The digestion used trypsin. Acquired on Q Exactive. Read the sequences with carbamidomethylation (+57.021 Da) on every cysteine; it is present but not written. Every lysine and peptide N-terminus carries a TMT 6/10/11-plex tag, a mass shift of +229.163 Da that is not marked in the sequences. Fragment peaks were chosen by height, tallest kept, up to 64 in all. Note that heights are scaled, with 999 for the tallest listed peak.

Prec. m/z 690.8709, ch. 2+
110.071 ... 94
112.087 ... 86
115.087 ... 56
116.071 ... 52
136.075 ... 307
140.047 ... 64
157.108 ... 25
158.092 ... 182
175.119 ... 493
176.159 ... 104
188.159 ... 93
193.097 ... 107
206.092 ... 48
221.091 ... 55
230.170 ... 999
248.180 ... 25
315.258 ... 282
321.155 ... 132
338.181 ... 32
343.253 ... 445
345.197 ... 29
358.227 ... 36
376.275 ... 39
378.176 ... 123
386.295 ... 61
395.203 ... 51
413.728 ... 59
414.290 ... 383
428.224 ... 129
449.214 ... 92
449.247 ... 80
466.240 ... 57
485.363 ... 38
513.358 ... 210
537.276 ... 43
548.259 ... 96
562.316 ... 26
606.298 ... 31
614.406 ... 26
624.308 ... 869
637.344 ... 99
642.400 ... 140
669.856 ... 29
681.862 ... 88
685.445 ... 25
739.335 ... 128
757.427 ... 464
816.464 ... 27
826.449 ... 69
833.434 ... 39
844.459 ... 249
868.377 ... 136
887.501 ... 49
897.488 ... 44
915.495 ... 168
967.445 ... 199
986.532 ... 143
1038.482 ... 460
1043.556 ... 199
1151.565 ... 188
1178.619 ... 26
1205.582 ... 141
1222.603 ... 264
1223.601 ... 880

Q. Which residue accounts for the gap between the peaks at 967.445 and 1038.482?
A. Delta = 71.037; match: alanine (A) (residue mass 71.037).

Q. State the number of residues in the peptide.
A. It has 11 residues.

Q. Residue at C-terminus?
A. Residue: arginine (R).

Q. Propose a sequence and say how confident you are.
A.
* LAVEDSAAGYR: secure, 99%

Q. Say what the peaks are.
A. 230.170 cleaved tag | 624.308 y6 | 175.119 y1 | 757.427 b5 | 1038.482 y10 | 343.253 b1 | 414.290 b2 | 136.075 immonium Y | 315.258 a1 | 844.459 b6 | 513.358 b3 | 967.445 y9 | 1043.556 b9 | 158.092 y1-NH3 | 915.495 b7 | 986.532 b8 | 642.400 b4 | 868.377 y8 | 321.155 y2-NH3 | 739.335 y7 | 378.176 y3-NH3 | 193.097 internal-GY-CO | 449.214 y4-NH3 | 681.862 p-H2O^2+ | 112.087 immonium R-NH3 | 826.449 b6-H2O | 386.295 a2 | 466.240 y4 | 221.091 internal-GY | 395.203 y3 | 887.501 a7 | 897.488 b7-H2O | 537.276 y5 | 485.363 a3 | 338.181 y2 | 606.298 y6-H2O | 816.464 a6 | 614.406 a4 | 157.108 y1-H2O

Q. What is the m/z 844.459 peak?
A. What appears at m/z 844.459 is b6, namely the first 6 residues (LAVEDS), charge 1+.